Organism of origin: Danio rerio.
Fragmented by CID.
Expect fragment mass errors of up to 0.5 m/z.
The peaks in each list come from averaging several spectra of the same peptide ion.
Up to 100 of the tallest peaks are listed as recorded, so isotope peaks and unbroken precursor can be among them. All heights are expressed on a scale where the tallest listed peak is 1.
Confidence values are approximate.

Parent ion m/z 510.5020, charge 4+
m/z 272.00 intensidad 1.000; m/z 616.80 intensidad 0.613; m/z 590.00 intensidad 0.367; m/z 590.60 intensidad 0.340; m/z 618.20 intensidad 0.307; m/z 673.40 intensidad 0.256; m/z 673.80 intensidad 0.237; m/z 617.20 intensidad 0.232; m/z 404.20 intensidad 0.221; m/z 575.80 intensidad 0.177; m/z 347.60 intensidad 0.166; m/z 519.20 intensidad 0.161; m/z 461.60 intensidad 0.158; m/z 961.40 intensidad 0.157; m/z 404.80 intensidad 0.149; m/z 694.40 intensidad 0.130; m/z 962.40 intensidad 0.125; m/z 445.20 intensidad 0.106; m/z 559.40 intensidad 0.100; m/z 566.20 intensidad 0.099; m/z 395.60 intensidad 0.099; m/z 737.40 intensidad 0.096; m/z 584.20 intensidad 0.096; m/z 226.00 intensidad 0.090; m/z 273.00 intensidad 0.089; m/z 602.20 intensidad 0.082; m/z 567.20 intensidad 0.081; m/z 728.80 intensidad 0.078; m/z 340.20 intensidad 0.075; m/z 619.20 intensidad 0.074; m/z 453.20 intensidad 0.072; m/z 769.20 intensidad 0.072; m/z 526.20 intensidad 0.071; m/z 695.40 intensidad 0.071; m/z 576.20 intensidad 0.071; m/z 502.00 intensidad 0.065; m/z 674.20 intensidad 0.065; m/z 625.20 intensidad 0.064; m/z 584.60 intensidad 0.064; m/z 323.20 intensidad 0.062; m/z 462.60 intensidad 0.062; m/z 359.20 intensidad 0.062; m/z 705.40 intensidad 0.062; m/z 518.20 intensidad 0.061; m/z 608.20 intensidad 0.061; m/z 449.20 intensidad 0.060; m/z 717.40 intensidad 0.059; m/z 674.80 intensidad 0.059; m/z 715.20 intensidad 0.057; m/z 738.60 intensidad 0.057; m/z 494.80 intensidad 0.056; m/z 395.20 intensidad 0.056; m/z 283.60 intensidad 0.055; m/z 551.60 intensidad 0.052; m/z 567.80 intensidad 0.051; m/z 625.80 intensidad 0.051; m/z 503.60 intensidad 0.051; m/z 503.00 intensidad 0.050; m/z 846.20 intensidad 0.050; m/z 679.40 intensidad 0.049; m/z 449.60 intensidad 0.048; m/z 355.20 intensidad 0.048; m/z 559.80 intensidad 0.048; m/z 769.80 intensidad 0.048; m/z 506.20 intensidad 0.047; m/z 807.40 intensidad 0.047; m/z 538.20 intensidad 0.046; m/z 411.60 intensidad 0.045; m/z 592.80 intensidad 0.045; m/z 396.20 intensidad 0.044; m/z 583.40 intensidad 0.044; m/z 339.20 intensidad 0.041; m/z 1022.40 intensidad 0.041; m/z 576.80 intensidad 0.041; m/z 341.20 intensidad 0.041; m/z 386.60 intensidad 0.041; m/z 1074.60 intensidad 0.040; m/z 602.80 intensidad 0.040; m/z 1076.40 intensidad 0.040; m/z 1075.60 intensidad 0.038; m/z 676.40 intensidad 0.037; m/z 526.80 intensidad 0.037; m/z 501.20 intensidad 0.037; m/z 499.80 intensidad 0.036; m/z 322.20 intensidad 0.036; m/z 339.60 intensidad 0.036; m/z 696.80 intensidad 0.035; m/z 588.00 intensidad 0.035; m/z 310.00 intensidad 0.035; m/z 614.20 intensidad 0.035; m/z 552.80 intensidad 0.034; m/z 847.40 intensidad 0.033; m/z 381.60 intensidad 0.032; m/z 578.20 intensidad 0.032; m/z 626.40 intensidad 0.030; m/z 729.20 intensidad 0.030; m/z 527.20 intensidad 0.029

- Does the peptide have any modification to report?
  Reportable modification: yes; carbamidomethylation on C12.

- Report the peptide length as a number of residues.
  The peptide is 17 residues long.

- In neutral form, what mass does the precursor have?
  Neutral mass = 4 × (m/z − 1.00728) = 2037.979 Da.

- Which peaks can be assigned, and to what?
  272.00 is y2; 445.20 is y7 2+; 559.40 is y9 2+; 616.80 is y10 2+; 673.40 is y11 2+; 737.40 is y12 2+; 226.00 is b2; 340.20 is b3; 566.20 is b5; 694.40 is b6; 347.60 is b6 2+; 807.40 is b7; 404.20 is b7 2+; 461.60 is b8 2+; 575.80 is b10 2+; 590.00 is b15 3+; 695.40 is b6 isotope

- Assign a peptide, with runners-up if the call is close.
  KPNPEQLDEVVC(+57.02)KDDPR - 99%

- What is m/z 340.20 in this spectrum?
  Peak m/z 340.20 -> b3: the first 3 residues (KPN), charge 1+.